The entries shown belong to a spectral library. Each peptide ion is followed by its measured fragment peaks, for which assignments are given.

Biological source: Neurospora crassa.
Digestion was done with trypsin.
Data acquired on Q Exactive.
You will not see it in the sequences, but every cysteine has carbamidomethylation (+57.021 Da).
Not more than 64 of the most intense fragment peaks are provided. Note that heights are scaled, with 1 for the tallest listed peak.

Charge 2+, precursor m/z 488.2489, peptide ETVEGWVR
101.0710 0.165
102.0550 0.224 = a1
104.0530 0.239
110.0720 0.583
120.0810 0.302
129.0660 0.306
129.1020 1.000
130.0860 0.412
136.0760 0.260
140.0710 0.230
143.1180 0.152
147.1130 0.836
155.1180 0.155
158.0920 0.146 = y1-NH3
159.0920 0.183 = immonium W
169.1340 0.144
171.1130 0.213
171.1490 0.142
173.1280 0.660
175.1190 0.734 = y1
183.1130 0.181
185.0920 0.407
195.0760 0.137
196.1440 0.660
197.1280 0.548
199.1810 0.155
201.1230 0.679
203.1030 0.133 = a2
204.1340 0.289
213.0870 0.657 = b2-H2O
214.1550 0.421
218.1500 0.293
224.1390 0.189
226.1550 0.141
229.1180 0.461
244.1650 0.743
257.1610 0.181 = y2-NH3
260.1970 0.296
268.1290 0.187
272.1970 0.163
274.1010 0.168
274.1860 0.161 = y2
275.1710 0.459
286.1360 0.197
288.2030 0.146
332.1930 0.207
338.1810 0.149
369.1760 0.195
388.2560 0.335
456.2080 0.155
474.2740 0.169
503.3010 0.299
517.2880 0.812 = y4
588.3730 0.165
618.3270 0.189
619.3310 0.257
628.3190 0.245 = y5-H2O
646.3300 0.722 = y5
731.4170 0.146
732.4140 0.211
745.3970 0.251 = y6
774.4340 0.247
860.4870 0.153
861.4750 0.328
Probability: 99%

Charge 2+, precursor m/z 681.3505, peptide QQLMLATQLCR
101.0710 0.273 = a1
104.0530 0.307 = immonium M
105.0660 0.209
110.0720 0.234
115.0870 0.122
120.0810 0.454
128.0820 0.111
129.0660 0.137
129.1020 0.788
130.0860 0.226
133.0430 0.171 = immonium C(cam)
136.0760 0.626
143.1180 0.145
146.0920 0.150
147.1130 0.331
157.0970 0.307
157.1330 0.572
159.0760 0.114
159.0910 0.173
169.0970 0.117
171.1130 0.247
173.1280 1.000
175.1190 0.307 = y1
185.1280 0.566
187.1080 0.123
197.1280 0.143
201.1230 0.267
205.1000 0.187
211.1190 0.120
215.1390 0.118
226.1190 0.132
226.1550 0.196
239.1140 0.309 = b2-H2O
240.0970 0.307 = b2-NH3
242.1500 0.233
247.0740 0.214
257.1250 0.134 = b2
310.1760 0.218
318.1120 0.222
325.1870 0.151
341.1460 0.124
345.2000 0.160
352.1980 0.164 = b3-H2O
353.1810 0.570 = b3-NH3
370.2100 0.116 = b3
431.1990 0.111
457.2430 0.205
553.2730 0.305
569.3160 0.210
654.4040 0.684
673.3150 0.156
677.3380 0.258 = y5
690.3200 0.212
691.3410 0.125
748.3750 0.532 = y6
760.3490 0.201
831.3870 0.356
861.4600 0.420 = y7
930.4550 0.136
963.4430 0.122
992.5010 0.345 = y8
1045.4771 0.131
1105.5830 0.348 = y9
1150.5740 0.116
Probability: 90%